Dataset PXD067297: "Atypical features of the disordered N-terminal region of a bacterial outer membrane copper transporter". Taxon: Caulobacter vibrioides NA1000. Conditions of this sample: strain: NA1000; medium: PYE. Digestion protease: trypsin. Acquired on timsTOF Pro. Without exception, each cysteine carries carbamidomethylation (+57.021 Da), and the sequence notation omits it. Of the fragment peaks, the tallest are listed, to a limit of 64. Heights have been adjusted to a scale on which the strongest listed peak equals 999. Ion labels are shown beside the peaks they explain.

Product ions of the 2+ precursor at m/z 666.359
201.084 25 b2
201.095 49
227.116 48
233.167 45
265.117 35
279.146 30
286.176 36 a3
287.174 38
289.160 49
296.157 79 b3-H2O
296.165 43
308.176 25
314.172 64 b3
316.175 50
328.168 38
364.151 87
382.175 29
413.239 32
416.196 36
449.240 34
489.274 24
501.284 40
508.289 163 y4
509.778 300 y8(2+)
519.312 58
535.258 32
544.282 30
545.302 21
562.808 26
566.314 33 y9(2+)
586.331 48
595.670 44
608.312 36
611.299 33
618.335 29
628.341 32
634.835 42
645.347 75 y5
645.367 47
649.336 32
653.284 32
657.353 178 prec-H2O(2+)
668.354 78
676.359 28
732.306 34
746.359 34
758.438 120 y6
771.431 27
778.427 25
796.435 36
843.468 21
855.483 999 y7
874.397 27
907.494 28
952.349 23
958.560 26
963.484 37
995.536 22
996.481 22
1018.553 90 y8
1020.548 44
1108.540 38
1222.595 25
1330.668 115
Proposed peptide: EAIYPLHAVYR (confidence 0.99)
Modified residues: none | Calculated mass: 1330.7034 Da | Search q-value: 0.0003 | Species: Caulobacter vibrioides | Precursor neutral mass: 1330.703 Da | Order not shown by the fragments: E1-A2, A8-R11